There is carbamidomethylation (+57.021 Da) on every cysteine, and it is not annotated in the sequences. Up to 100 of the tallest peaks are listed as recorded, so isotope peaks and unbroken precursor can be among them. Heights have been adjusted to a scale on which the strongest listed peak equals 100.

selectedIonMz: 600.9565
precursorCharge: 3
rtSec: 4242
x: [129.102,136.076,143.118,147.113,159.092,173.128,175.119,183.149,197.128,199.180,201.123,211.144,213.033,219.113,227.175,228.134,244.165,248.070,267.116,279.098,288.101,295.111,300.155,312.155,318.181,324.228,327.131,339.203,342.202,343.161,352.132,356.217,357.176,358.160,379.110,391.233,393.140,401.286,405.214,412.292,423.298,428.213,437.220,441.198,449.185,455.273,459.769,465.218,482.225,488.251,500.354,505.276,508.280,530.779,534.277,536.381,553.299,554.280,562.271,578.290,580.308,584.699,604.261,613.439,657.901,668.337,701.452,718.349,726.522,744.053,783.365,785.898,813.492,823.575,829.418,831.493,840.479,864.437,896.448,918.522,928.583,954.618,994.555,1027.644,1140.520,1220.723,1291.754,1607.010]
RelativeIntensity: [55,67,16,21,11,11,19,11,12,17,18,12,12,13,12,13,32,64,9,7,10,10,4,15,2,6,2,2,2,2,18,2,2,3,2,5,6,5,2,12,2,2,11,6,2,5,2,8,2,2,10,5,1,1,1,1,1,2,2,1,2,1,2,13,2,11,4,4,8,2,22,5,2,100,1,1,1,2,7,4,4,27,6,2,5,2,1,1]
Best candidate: YMGIPVDEIDYNFPK
Confidence in the match: 99%
Modified residues: none | Elemental formula: C84H121N17O25S | Explained intensity: 38% | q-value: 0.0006 | Observed mass: 1799.848 Da
Ions assigned:
y1 147.113
y2 244.165
y3 391.233
y4 505.276
y5 668.337
y6 783.365
y7 896.448
y9 1140.520
b2 295.111
b3 352.132
b4 465.218
b5 562.271
y1-H2O 129.102
y4-NH3 488.251
a2 267.116
a4 437.220
a5 534.277
int. PVD 312.155
int. DEI 358.160
int. DYN 393.140
int. PVDE 441.198
int. PVDEI 554.280
immonium Y 136.076

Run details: The proteins were cleaved with trypsin. What were the spectra measured on? Q Exactive HF.